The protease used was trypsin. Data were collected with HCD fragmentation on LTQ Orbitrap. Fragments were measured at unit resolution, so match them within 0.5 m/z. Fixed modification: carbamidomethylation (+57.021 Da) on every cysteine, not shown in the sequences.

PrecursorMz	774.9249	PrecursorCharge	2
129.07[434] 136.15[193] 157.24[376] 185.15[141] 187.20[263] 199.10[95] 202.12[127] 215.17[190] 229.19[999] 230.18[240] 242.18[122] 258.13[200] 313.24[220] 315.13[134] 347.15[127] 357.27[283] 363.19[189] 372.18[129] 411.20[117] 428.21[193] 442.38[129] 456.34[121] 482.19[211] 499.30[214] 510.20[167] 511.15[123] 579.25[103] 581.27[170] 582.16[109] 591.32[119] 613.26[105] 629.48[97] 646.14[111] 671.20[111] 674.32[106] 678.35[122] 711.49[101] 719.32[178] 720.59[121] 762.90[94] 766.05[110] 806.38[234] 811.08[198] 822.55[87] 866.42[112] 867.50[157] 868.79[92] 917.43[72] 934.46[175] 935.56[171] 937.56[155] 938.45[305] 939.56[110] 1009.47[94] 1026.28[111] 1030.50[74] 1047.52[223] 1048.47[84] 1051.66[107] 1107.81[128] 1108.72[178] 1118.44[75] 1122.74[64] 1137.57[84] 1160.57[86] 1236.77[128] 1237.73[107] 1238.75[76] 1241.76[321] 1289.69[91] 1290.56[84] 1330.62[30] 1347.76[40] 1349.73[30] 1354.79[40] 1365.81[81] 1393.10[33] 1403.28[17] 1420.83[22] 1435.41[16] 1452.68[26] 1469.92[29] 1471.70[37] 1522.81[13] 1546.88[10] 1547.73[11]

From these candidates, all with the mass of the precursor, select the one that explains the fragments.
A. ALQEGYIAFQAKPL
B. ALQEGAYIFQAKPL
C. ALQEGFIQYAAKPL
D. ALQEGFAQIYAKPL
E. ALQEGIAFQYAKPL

Select E (ALQEGIAFQYAKPL). The matched b and y ions number 9 for A, 9 for B, 10 for C, 11 for D and 13 for E.

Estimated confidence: 99%
Peak labels: 229.19 (y_2) | 157.24 (a_2) | 357.27 (y_3) | 313.24 (b_3) | 499.30 (b_5) | 482.19 (b_5-17) | 428.21 (y_4) | 136.15 (imm. Y) | 719.32 (y_6) | 937.56 (y_8) | 185.15 (b_2) | 442.38 (b_4) | 1236.77 (y_11) | 591.32 (y_5) | 866.42 (y_7) | 766.05 (precursor-18^2+) | 1237.73 (y_11 iso1) | 1347.76 (y_12-17)